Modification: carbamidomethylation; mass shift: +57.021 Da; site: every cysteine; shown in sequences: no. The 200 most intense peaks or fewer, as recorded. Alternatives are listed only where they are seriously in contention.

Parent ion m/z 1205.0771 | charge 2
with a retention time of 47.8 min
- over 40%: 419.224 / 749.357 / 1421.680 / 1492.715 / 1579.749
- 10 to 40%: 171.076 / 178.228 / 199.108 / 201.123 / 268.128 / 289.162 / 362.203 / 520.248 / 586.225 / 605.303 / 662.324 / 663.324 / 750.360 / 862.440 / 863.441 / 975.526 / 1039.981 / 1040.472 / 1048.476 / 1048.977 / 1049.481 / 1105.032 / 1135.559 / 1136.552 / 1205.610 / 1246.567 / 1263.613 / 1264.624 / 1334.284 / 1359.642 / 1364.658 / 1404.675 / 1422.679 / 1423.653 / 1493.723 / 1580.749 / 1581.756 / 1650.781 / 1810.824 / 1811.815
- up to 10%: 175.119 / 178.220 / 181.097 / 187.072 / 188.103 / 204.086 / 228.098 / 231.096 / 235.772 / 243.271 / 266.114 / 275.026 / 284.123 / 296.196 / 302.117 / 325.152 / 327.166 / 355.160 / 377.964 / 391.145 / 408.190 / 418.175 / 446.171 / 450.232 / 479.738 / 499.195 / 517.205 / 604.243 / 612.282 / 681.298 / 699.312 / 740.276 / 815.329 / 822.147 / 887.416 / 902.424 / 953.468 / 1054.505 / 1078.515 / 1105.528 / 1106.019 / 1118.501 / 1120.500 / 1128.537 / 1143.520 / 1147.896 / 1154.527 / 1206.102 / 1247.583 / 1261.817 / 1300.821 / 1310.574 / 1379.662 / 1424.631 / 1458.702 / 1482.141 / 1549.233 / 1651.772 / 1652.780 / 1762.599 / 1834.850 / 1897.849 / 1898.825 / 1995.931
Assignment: ISLPTSCASAGTQCLISGWGNTK 99%
Modifications: only the fixed ones | Elemental formula: C101H165N29O35S2 | Monoisotopic mass: 2408.1464 Da | Explained intensity: 57% | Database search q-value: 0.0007 | Protein: Serine protease 1 (PRSS1, P00760) | Location: 126-148 | Organism: Bos taurus | Peptide ends: one end was not made by the enzyme
Marked peaks: y3 362.203 | y4 419.224 | y5 605.303 | y6 662.324 | y7 749.357 | y8 862.440 | y9 975.526 | y10 1135.559 | y11 1263.613 | y12 1364.658 | y13 1421.680 | y14 1492.715 | y15 1579.749 | y16 1650.781 | y17 1810.824 | y18 1897.849 | y20^2+ 1048.476 | b2 201.123 | b3-18 296.196 | b12-18 1128.537 | internal PT-18 181.097 | internal PT 199.108 | internal PTSC 446.171 | internal PTSCA 517.205 | internal PTSCAS 604.243 | y6 isotope 663.324 | y7 isotope 750.360 | y8 isotope 863.441 | y20^2+ isotope 1048.977 | y20^2+ 2nd isotope 1049.481 | y11 isotope 1264.624 | y13 isotope 1422.679 | y14 isotope 1493.723 | y15 isotope 1580.749 | y15 2nd isotope 1581.756 | y16 isotope 1651.772 | y16 2nd isotope 1652.780 | y17 isotope 1811.815

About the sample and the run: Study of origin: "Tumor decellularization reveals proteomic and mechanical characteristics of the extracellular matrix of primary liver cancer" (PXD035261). Source species: Homo sapiens. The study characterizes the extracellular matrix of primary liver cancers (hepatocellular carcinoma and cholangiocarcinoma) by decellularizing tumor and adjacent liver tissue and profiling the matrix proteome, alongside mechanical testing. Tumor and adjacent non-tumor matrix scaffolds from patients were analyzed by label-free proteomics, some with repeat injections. enzyme=trypsin. The mass spectrometer used was Orbitrap Fusion Lumos, with HCD as the fragmentation method.